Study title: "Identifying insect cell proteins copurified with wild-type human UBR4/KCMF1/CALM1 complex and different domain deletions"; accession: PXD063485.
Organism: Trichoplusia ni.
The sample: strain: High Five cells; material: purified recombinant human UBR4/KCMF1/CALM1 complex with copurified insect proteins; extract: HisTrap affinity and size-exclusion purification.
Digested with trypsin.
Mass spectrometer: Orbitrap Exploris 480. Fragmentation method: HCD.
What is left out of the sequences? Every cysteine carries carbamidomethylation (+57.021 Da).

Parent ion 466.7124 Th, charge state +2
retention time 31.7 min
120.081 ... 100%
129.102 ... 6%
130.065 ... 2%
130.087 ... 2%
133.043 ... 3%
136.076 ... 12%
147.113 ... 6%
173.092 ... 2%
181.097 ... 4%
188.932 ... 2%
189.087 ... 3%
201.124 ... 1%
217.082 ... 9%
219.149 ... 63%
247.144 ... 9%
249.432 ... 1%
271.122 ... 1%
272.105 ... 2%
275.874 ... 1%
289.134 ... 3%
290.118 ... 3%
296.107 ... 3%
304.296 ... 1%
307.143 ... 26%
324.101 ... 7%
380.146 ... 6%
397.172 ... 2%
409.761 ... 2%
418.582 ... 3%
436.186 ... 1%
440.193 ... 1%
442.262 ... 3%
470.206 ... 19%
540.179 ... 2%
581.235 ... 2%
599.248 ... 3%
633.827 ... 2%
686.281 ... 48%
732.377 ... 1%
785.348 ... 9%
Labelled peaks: 147.11: y1 | 307.14: y2 | 470.21: y3 | 599.25: y4 | 686.28: y5 | 785.35: y6 | 247.14: b2 | 129.10: y1-H2O | 130.09: y1-NH3 | 289.13: y2-H2O | 290.12: y2-NH3 | 581.24: y4-H2O | 219.15: a2 | 189.09: int. SE-CO | 217.08: int. SE | 296.11: int. YC-CO | 324.10: int. YC | 380.15: int. SEY | 540.18: int. SEYC | 120.08: immonium F | 133.04: immonium C(cam) | 136.08: immonium Y
Sequence: FVSEYCK [0.99]
PTMs: only the fixed ones
Chemical formula: C42H61N9O13S
Calculated mass: 931.4110 Da
Mass error: -0.8 ppm
From protein: THO complex subunit 2 (LOC113508377, A0A7E5X1X0)
Order not shown by the fragments: none